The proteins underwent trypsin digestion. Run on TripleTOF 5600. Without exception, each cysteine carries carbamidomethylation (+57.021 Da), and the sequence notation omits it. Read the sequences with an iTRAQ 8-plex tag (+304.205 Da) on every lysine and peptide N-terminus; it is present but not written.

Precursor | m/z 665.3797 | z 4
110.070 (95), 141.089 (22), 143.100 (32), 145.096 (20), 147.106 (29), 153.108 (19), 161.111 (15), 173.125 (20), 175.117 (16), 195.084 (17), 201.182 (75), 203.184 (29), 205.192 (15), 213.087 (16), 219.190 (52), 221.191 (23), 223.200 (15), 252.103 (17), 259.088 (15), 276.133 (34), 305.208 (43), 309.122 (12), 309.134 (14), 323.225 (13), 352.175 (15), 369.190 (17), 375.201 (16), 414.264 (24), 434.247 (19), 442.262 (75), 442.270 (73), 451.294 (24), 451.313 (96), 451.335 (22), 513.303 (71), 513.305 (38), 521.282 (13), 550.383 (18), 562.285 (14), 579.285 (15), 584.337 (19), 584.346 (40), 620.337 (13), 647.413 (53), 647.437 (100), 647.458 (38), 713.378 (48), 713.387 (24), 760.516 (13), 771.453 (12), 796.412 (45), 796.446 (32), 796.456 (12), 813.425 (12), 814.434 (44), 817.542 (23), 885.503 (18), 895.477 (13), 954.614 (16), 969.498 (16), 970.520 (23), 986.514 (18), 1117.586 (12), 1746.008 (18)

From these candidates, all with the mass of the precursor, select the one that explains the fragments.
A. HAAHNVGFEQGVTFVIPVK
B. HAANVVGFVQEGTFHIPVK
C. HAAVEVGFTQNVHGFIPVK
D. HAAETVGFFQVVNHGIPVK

D, HAAETVGFFQVVNHGIPVK. b and y ions matched to peaks: 7 for A, 7 for B, 7 for C and 15 for D.

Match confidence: 0.99
Annotated peaks:
m/z 110.070: immonium H
m/z 375.201: int FQV
m/z 442.270: b1
m/z 451.313: y1
m/z 513.305: b2
m/z 550.383: y2
m/z 584.346: b3
m/z 647.437: y3
m/z 713.387: b4
m/z 760.516: y4
m/z 771.453: y11^2+
m/z 796.412: b5-18
m/z 814.434: b5
m/z 817.542: y5
m/z 895.477: b6-18
m/z 954.614: y6
m/z 970.520: b7
m/z 1117.586: b8
m/z 1746.008: y13